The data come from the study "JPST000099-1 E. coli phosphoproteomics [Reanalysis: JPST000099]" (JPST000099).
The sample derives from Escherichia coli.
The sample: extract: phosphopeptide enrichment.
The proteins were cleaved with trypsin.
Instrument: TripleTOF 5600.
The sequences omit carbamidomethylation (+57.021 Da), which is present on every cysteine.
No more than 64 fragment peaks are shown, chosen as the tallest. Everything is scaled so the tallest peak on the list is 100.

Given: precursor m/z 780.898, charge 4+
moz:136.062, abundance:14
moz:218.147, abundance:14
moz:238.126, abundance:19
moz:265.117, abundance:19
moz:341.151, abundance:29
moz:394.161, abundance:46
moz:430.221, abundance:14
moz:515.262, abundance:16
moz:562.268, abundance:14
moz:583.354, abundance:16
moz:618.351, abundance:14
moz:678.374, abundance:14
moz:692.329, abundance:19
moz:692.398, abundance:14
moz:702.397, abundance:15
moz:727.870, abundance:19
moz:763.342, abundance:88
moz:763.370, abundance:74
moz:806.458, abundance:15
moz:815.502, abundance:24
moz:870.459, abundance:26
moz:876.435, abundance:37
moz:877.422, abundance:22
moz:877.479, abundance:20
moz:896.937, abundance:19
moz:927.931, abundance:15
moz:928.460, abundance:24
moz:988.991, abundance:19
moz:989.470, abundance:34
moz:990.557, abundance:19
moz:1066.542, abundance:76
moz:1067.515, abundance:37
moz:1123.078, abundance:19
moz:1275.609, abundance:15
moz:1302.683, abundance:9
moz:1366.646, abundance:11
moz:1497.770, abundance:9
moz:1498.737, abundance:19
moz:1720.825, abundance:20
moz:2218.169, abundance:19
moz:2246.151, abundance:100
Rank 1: TYEIKPDEQFLFHAAAGGVGLIACQWAK, probable, 90%
Theoretical neutral mass: 3119.5539 Da
Cleavages seen: 7 of 27
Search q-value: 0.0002
Protein match: Quinone oxidoreductase 1 (qorA, P28304)
Organism: Escherichia coli
Observed mass: 3119.563 Da
Assignments: 218.147 = y2, 265.117 = b2, 394.161 = b3, 515.262 = y4-NH3, 692.329 = y5, 763.342 = y6, 876.435 = y7, 1066.542 = b20²⁺, 1123.078 = b21²⁺